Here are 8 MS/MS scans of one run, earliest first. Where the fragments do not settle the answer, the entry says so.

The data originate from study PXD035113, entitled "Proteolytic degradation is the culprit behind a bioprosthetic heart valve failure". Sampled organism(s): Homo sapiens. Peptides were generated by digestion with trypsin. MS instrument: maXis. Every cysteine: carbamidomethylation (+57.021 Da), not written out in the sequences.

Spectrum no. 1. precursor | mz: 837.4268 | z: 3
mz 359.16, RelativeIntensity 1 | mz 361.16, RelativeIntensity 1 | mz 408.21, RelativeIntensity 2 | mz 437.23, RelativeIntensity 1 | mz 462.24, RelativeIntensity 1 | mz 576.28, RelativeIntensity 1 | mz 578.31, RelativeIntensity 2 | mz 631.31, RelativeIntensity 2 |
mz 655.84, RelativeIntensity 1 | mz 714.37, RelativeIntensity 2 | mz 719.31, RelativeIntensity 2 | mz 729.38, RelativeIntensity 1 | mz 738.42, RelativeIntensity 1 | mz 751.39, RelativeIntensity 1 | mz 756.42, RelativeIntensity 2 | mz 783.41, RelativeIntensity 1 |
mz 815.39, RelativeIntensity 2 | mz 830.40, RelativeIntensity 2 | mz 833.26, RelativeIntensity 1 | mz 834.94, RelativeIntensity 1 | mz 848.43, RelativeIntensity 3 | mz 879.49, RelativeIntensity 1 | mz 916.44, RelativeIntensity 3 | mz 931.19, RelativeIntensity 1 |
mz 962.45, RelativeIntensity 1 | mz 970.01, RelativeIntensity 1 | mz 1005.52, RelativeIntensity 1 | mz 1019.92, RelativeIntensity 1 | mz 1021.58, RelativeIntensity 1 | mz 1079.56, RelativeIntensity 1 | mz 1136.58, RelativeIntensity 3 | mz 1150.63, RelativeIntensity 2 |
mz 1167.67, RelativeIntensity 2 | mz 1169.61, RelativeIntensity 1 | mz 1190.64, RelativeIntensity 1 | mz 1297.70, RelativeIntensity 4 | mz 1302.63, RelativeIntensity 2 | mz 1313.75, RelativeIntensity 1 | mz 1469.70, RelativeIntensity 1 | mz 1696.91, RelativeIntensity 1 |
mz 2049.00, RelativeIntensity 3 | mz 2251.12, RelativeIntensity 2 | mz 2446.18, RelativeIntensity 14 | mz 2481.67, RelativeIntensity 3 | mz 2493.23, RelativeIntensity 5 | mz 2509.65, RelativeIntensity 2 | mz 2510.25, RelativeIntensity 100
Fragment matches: 815.39 = y7; 408.21 = y7^2+; 2251.12 = y19; 631.31 = b5; 1469.70 = b12; 848.43 = b14^2+ +IL; 2049.00 = b17 +THD; 655.84 = y12-H2O^2+; 2510.25 = p
Likeliest peptide: KMLEEIM[+15.9949]KYEASILTHDSSIR, 0.90
Mods: oxidation on M7; Theoretical neutral mass: 2509.2556 Da; Intensity explained: 61%; Cleavages seen: 5 of 20; Protein's organism: Homo sapiens

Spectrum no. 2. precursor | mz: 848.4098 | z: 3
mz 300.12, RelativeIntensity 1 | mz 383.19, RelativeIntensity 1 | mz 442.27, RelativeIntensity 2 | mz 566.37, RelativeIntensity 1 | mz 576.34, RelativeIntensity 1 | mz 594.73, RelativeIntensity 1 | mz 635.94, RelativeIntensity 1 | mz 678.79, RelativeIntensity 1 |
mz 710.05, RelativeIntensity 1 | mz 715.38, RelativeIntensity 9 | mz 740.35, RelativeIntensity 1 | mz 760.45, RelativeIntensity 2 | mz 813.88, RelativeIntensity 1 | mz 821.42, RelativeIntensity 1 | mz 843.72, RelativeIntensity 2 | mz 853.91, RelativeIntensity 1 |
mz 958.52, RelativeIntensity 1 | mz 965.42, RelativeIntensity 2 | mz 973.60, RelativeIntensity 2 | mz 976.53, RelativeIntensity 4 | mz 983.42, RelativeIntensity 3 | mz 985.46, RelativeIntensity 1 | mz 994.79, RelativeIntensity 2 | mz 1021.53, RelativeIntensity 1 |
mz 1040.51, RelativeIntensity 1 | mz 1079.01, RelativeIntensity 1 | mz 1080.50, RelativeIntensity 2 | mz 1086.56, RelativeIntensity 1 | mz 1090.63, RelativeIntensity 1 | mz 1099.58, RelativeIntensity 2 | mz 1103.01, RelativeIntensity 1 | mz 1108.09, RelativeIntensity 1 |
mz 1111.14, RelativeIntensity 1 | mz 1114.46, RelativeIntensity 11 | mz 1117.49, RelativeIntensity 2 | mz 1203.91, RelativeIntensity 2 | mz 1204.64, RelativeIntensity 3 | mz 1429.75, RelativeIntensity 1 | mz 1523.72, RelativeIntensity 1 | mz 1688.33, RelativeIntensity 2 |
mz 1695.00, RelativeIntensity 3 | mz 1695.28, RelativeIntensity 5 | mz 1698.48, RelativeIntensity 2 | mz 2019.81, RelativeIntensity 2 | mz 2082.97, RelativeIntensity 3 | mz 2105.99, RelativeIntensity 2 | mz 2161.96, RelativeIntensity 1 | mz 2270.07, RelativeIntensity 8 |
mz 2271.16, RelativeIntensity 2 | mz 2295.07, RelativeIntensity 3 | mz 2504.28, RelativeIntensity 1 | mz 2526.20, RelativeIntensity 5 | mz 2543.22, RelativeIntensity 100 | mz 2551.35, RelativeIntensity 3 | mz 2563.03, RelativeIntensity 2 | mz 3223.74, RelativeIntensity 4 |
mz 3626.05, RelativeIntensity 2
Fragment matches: 576.34 = y5; 760.45 = y7 +AL; 976.53 = y9 +SE; 1204.64 = y11 +DL; 1429.75 = y13 +PQ; 715.38 = y13^2+; 983.42 = b8; 1114.46 = b9 +M; 958.52 = y9-H2O; 985.46 = y18-H2O^2+; 965.42 = b8-H2O; 2543.22 = p
Likeliest peptide: [+42.0106]-MERPQPDSMPQDLSEALKEATK, 0.90
Mods: acetylation on the N-terminus; Theoretical neutral mass: 2542.2043 Da; Intensity explained: 61%; Cleavages seen: 6 of 21; Protein's organism: Homo sapiens

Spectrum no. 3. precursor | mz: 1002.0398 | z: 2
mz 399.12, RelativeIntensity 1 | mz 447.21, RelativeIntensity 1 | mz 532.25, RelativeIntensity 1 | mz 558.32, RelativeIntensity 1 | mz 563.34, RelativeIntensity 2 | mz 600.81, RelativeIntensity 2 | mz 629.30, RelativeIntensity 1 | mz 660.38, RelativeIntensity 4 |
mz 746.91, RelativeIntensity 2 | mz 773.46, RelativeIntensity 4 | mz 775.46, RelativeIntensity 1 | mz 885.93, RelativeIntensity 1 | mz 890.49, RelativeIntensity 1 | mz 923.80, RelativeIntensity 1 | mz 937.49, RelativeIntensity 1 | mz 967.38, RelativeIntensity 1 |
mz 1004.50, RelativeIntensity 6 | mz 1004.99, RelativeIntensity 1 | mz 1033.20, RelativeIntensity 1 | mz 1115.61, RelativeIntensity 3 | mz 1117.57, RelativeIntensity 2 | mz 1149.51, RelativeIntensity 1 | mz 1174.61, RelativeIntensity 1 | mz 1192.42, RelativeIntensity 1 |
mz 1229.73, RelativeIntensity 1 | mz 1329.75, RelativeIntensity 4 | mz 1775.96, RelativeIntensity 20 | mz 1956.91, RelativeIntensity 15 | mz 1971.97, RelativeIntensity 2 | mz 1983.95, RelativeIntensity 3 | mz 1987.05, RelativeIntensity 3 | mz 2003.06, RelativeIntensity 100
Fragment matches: 660.38 = y5; 773.46 = y6 +L; 1115.61 = y9 +NLD; 558.32 = y9^2+; 1329.75 = y11 +TI; 746.91 = y12^2+ +Y; 1775.96 = y14 +PW; 2003.06 = p
Likeliest peptide: GAVPWYTINLDLPPYKR, 0.90
Mods: none; Theoretical neutral mass: 2002.0676 Da; Intensity explained: 71%; Cleavages seen: 6 of 16; Protein's organism: Homo sapiens

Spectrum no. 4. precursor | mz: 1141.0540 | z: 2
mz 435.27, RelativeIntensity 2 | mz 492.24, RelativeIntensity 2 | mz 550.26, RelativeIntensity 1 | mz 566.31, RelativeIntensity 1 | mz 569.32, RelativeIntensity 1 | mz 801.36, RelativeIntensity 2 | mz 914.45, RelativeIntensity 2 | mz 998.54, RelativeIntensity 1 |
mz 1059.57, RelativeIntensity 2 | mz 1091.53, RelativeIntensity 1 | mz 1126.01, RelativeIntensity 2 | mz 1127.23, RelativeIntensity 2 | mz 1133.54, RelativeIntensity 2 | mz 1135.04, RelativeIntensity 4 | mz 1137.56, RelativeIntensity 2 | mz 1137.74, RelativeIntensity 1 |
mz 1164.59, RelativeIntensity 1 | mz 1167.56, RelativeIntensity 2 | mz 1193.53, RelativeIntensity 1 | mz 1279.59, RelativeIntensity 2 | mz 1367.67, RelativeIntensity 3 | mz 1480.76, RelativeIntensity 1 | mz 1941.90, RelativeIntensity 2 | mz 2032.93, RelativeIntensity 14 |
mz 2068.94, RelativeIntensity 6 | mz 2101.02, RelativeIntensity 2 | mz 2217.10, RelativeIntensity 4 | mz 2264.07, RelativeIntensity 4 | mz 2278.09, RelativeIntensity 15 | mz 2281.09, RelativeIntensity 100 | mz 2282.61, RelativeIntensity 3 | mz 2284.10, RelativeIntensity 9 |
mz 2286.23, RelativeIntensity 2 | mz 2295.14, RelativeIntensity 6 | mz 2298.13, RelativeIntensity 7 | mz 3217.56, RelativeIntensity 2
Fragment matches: 435.27 = y3 +LFR; 566.31 = y4 +M; 1367.67 = y11; 1480.76 = y12 +I; 2068.94 = y18; 801.36 = b8; 914.45 = b9 +I; 1941.90 = b18-H2O
Likeliest peptide: IVEGSDAEIGM[+15.9949]SPWQVMLFR, 0.85; anything else, 0.15
Mods: oxidation on M11; Theoretical neutral mass: 2280.0919 Da; Intensity explained: 9%; Cleavages seen: 5 of 19; Protein's organism: Homo sapiens

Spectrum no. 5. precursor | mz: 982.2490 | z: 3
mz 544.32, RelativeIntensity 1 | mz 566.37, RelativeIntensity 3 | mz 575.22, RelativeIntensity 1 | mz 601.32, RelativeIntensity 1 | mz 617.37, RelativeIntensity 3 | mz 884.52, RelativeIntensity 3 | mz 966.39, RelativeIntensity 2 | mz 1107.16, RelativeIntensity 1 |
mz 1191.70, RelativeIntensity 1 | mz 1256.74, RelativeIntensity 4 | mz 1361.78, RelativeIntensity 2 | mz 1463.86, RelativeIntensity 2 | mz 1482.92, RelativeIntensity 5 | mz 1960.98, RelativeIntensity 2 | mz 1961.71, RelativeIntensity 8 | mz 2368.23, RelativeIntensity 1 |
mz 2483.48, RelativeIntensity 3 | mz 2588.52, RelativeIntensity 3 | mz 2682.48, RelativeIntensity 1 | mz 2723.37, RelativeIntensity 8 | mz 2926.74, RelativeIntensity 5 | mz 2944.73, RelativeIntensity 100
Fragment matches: 617.37 = y5; 884.52 = y8 +PGI; 1482.92 = y13; 1191.70 = b10; 1361.78 = b12 +VA; 2588.52 = b23; 2944.73 = p
Likeliest peptide: YVLSPYKLNLVATPLFLKPGIPYPIK, 0.60; anything else, 0.40

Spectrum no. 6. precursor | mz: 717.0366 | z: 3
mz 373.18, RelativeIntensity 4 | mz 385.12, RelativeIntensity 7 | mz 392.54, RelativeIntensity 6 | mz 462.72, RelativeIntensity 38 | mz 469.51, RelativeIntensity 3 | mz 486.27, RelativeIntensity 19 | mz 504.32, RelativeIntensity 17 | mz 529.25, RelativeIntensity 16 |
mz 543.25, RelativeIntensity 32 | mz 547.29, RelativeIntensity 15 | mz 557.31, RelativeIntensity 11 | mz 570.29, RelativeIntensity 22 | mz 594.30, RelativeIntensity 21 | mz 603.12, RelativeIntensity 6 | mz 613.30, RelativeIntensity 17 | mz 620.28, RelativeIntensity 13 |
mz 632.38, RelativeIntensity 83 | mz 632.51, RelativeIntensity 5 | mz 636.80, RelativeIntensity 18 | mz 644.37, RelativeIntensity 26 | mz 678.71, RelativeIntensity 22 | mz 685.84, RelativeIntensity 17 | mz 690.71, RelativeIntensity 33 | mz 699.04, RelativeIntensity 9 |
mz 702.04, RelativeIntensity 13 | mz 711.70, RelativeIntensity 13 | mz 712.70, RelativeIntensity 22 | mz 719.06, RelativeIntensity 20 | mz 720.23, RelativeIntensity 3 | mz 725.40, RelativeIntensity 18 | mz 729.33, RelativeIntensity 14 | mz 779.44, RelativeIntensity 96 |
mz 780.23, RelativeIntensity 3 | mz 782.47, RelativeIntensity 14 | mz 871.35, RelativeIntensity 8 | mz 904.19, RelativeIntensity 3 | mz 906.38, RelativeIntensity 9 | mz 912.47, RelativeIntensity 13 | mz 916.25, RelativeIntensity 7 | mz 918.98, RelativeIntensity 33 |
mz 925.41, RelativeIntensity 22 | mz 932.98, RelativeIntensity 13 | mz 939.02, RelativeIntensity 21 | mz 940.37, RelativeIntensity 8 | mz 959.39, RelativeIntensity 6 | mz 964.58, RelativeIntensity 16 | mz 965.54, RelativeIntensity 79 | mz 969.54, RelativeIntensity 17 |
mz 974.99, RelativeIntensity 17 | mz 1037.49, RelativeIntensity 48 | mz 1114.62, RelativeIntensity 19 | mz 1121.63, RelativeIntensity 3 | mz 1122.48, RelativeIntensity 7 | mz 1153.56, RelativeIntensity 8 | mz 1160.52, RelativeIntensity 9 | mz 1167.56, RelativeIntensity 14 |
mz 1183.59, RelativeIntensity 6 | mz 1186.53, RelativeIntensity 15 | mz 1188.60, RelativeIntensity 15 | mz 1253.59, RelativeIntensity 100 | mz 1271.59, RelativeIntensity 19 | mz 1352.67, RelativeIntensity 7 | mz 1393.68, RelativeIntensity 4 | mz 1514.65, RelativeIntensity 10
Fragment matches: 504.32 = y4; 632.38 = y6 +GA; 779.44 = y7 +F; 965.54 = y9 +SV; 974.99 = y18^2+; 1037.49 = b10; 1271.59 = b12 +FS; 685.84 = b13^2+ +V; 906.38 = b9-H2O; 1253.59 = b12-H2O; 1352.67 = b13-H2O
Likeliest peptide: TVIGDHGDELFSVFGAPFLK, 0.90
Mods: none; Theoretical neutral mass: 2148.0892 Da; Intensity explained: 40%; Cleavages seen: 7 of 19; Protein's organism: Homo sapiens

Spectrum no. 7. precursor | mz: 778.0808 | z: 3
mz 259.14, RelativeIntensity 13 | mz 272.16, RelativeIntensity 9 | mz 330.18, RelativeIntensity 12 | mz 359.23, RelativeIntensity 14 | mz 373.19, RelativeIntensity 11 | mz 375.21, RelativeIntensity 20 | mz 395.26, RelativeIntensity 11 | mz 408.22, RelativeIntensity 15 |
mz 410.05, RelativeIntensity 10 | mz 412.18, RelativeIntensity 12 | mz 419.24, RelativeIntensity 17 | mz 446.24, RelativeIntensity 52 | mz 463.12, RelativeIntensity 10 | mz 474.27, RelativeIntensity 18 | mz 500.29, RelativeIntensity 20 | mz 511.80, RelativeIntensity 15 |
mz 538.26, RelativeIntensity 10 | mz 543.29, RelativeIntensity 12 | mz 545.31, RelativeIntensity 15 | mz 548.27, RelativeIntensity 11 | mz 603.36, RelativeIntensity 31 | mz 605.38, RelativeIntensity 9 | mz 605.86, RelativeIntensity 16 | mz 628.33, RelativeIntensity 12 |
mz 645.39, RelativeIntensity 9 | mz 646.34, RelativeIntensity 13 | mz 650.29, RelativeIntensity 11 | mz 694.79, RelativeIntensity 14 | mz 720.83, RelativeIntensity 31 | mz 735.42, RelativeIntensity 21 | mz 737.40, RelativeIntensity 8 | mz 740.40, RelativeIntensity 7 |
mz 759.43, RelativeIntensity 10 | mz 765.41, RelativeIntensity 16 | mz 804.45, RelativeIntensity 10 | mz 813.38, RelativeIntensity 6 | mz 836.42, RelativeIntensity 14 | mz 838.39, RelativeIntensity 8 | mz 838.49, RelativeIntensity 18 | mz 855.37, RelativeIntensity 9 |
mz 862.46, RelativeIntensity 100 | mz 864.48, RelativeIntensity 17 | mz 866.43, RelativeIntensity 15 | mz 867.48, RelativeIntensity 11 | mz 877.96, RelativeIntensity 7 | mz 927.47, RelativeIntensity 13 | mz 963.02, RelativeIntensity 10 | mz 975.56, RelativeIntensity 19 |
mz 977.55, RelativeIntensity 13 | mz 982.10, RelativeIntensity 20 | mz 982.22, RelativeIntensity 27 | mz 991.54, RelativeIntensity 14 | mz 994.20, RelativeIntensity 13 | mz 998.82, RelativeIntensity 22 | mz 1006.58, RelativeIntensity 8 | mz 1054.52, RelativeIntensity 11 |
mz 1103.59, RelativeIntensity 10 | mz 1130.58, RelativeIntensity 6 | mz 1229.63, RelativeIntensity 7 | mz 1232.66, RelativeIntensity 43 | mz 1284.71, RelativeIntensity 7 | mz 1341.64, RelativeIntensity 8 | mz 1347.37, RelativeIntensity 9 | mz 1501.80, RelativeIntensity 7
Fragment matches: 359.23 = y3 +AIR; 603.36 = y5 +LM; 862.46 = y8 +GAM; 975.56 = y9 +I; 1103.59 = y10 +Q; 375.21 = b4; 446.24 = b5 +A; 545.31 = b6 +V; 1229.63 = b14; 836.42 = y17-NH3^2+; 740.40 = b8-H2O
Likeliest peptide: GFVAAVVNGSAQGAQIGAMLMAIR, 0.90
Mods: none; Theoretical neutral mass: 2331.2191 Da; Intensity explained: 29%; Cleavages seen: 8 of 23; Protein's organism: Homo sapiens

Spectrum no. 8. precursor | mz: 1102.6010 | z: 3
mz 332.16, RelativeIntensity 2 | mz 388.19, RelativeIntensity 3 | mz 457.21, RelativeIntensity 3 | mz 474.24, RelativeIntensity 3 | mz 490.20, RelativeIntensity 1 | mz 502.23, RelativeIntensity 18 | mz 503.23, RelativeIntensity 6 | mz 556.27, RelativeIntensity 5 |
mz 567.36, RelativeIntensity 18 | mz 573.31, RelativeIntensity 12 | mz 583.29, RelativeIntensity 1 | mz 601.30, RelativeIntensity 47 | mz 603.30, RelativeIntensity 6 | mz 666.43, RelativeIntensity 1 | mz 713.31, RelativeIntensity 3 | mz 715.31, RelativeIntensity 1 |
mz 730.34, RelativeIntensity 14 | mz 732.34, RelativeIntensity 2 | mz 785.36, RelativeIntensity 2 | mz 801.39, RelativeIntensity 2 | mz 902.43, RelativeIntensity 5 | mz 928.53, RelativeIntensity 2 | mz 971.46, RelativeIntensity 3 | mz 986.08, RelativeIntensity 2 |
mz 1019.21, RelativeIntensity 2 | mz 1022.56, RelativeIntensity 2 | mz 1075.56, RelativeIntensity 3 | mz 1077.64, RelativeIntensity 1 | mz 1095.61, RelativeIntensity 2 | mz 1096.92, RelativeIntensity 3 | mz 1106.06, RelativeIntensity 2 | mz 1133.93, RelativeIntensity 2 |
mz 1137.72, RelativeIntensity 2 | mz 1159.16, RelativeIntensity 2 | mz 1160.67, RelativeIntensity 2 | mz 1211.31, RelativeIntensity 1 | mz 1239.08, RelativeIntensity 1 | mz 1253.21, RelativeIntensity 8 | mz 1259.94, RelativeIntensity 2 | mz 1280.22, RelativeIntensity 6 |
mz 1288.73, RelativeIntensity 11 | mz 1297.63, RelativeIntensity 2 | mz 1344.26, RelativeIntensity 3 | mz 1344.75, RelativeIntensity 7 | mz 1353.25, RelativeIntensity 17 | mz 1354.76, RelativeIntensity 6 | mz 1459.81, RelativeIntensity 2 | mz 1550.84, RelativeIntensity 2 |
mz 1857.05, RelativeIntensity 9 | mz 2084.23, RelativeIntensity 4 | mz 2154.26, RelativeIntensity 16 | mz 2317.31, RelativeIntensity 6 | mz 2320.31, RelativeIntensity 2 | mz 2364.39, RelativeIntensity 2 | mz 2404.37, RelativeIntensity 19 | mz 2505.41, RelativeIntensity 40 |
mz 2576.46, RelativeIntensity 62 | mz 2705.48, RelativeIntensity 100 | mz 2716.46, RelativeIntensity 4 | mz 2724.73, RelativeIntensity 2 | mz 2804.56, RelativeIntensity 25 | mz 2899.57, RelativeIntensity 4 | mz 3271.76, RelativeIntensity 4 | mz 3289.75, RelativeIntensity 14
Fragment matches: 567.36 = y5; 666.43 = y6 +V; 928.53 = y8 +DF; 1857.05 = y16; 2154.26 = y19 +ALL; 1077.64 = y19^2+; 2317.31 = y20 +Y; 1159.16 = y20^2+; 2404.37 = y21 +S; 2505.41 = y22 +T; 1253.21 = y22^2+; 2576.46 = y23 +A; 1288.73 = y23^2+; 2705.48 = y24 +E; 1353.25 = y24^2+; 2804.56 = y25 +V; 1459.81 = y26^2+ +N; 388.19 = b3 +[-17.0265]-QLY; 502.23 = b4 +N; 601.30 = b5 +V; 730.34 = b6 +E; 902.43 = b8 +AT; 1280.22 = y23-NH3^2+; 1344.26 = y24-H2O^2+; 1344.75 = y24-NH3^2+; 583.29 = b5-H2O; 713.31 = b6-NH3; 474.24 = a4; 573.31 = a5; 1096.92 = p-NH3^3+
Likeliest peptide: [-17.0265]-QLYNVEATSYALLALLQLKDFDFVPPVVR, 0.90
Mods: cyclisation to pyroglutamate on the N-terminus; Theoretical neutral mass: 3304.7748 Da; Intensity explained: 82%; Cleavages seen: 12 of 28; Protein's organism: Homo sapiens